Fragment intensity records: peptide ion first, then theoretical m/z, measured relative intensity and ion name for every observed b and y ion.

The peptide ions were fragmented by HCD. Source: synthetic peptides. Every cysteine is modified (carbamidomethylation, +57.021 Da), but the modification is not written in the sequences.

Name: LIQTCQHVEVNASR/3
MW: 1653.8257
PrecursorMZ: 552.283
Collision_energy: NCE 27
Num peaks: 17
175.119 3 y1
227.175 27 b2
355.234 3 b3
447.231 7 y4
456.238 6 y8^2+
520.268 3 y9^2+
600.283 11 y10^2+
650.807 66 y11^2+
661.830 10 b11^2+
675.342 15 y6
714.836 100 y12^2+
771.378 23 y13^2+
774.410 10 y7
911.469 8 y8
1039.528 3 y9
1199.559 3 y10
1480.721 3 b13

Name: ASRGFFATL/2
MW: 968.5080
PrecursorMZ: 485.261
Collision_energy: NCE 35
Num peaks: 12
132.102 45 y1
233.150 54 y2
304.187 1 y3
315.178 9 b3
333.672 2 b6^2+
372.199 2 b4
419.714 7 b8^2+
519.267 19 b5
666.336 73 b6
737.373 100 b7
838.421 25 b8
898.478 1 y8

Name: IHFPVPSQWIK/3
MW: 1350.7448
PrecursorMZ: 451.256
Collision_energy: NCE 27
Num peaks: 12
147.113 8 y1
248.139 3 b4^2+
251.150 24 b2
260.197 4 y2
379.713 76 y6^2+
398.219 63 b3
446.276 8 y3
495.271 13 b4
574.335 7 y4
594.340 28 b5
661.367 31 y5
758.420 100 y6

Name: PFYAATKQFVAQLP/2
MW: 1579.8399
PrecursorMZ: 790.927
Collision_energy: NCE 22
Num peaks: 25
116.071 6 y1
229.155 17 y2
245.128 7 b2
357.213 3 y3
408.192 8 b3
428.250 3 y4
479.229 7 b4
550.266 9 b5
577.306 4 b10^2+
612.824 5 b11^2+
651.314 11 b6
676.854 90 b12^2+
733.396 100 b13^2+
779.409 2 b7
907.467 2 b8
930.541 2 y8
1031.588 2 y9
1054.536 4 b9
1102.625 1 y10
1153.604 9 b10
1173.663 2 y11
1224.641 6 b11
1336.726 1 y12
1352.700 9 b12
1465.784 2 b13

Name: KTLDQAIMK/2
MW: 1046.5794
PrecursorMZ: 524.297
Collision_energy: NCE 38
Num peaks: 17
147.113 100 y1
230.150 12 b2
278.153 88 y2
293.663 3 b5^2+
329.182 6 b6^2+
343.234 3 b3
391.237 26 y3
458.261 12 b4
462.274 24 y4
586.320 12 b5
590.333 18 y5
657.357 38 b6
705.360 32 y6
770.441 21 b7
818.444 41 y7
901.481 6 b8
919.492 47 y8

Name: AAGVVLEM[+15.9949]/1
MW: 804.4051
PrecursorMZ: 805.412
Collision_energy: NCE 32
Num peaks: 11
143.081 3 b2
166.053 59 y1
200.103 21 b3
295.096 38 y2
299.171 100 b4
398.240 49 b5
408.180 46 y3
507.248 16 y4
511.324 13 b6
640.366 7 b7
663.338 2 y6

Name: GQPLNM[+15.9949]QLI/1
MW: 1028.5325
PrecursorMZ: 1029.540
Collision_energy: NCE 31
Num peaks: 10
132.102 6 y1
186.087 20 b2
283.140 8 b3
396.224 6 b4
520.280 10 y4
634.323 6 y5
657.302 19 b6
785.361 6 b7
844.460 100 y7
898.445 10 b8

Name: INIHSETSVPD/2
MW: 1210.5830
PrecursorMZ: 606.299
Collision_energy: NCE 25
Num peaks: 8
231.098 100 y2
330.166 1 y3
478.277 2 b4
565.309 1 b5
694.352 2 b6
795.400 4 b7
882.432 5 b8
981.500 17 b9

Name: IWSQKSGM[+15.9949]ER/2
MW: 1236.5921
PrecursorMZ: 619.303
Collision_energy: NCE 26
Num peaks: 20
175.119 8 y1
300.171 53 b2
304.162 2 y2
362.176 2 y6^2+
387.203 10 b3
426.206 4 y7^2+
451.197 1 y3
469.722 100 y8^2+
508.218 15 y4
515.261 8 b4
562.761 84 y9^2+
595.250 61 y5
643.356 7 b5
723.345 29 y6
730.388 5 b6
787.410 2 b7
851.404 17 y7
938.436 98 y8
1063.488 4 b9
1124.515 2 y9

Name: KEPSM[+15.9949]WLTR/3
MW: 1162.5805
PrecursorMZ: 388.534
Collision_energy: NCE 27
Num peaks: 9
175.119 13 y1
258.145 3 b2
276.167 24 y2
355.198 1 b3
389.251 100 y3
442.230 8 b4
575.330 24 y4
589.265 7 b5
775.344 2 b6

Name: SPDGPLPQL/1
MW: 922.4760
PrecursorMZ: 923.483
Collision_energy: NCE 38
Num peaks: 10
132.102 2 y1
185.092 15 b2
260.160 20 y2
300.119 16 b3
357.140 36 b4
357.213 100 y3
454.193 16 b5
470.297 3 y4
567.277 17 b6
836.451 2 y8

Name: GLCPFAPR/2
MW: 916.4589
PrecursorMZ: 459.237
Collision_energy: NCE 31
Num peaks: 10
171.113 7 b2
175.119 2 y1
272.172 8 y2
294.169 13 y5^2+
331.143 7 b3
343.209 7 y3
374.184 10 y6^2+
490.277 15 y4
587.330 100 y5
747.361 18 y6